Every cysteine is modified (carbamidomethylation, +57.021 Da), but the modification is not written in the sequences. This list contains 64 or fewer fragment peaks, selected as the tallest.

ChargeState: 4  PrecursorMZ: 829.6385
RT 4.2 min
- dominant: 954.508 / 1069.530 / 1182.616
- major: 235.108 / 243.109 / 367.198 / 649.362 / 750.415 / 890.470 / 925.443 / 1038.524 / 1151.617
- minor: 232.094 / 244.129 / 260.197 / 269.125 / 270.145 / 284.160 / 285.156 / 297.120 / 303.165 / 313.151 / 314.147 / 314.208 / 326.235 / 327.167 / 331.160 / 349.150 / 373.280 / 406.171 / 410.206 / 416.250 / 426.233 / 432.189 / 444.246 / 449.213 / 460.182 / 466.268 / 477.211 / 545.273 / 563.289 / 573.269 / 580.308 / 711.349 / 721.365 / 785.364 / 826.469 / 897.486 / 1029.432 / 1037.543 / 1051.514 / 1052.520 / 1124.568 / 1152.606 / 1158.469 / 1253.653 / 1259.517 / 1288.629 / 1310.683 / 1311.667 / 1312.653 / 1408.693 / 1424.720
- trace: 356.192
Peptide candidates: {"LSSGVSILSTLYSTHQNMHTEEDYQTM(+15.99)AR": "toss-up, 60%"}
Precursor neutral mass: 3314.525 Da
Fragment ions:
270.145	b3-H2O
327.167	b4-H2O
416.250	a5
426.233	b5-H2O
444.246	b5
477.211	y4-NH3
721.365	y6-CH4SO
785.364	y6
826.469	b9-H2O
1029.432	y8
1158.469	y9
1259.517	y10

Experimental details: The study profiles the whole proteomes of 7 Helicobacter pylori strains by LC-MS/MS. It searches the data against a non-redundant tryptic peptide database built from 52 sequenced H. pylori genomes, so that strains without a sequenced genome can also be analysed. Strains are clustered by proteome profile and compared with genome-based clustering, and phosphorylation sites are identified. The sample: organism: Helicobacter pylori. Protease: trypsin.